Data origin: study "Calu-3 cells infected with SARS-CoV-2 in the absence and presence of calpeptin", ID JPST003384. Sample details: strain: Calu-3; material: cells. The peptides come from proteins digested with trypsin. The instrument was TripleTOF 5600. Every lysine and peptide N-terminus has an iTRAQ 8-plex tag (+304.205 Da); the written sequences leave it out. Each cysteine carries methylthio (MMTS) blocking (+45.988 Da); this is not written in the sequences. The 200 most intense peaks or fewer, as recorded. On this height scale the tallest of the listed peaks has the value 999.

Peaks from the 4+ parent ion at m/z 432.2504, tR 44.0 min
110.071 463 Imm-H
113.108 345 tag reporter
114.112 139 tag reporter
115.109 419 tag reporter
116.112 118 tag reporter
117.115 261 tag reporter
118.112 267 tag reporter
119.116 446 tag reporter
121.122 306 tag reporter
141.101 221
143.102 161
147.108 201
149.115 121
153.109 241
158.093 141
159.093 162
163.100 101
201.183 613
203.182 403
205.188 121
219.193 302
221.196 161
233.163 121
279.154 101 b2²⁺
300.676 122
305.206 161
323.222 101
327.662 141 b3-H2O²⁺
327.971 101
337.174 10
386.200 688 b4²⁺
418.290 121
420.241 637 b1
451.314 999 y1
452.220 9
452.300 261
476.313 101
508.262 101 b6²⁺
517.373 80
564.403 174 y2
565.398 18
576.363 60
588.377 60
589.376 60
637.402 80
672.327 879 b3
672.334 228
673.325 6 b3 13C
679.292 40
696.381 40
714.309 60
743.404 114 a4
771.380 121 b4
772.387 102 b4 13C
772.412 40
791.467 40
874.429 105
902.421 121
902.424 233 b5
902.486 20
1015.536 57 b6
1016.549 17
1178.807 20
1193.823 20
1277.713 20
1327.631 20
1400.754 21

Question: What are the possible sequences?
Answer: DHDVMLFLK, 0.99

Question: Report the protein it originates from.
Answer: Ubiquitin carboxyl-terminal hydrolase 7 (USP7, Q93009), residues 682 to 690.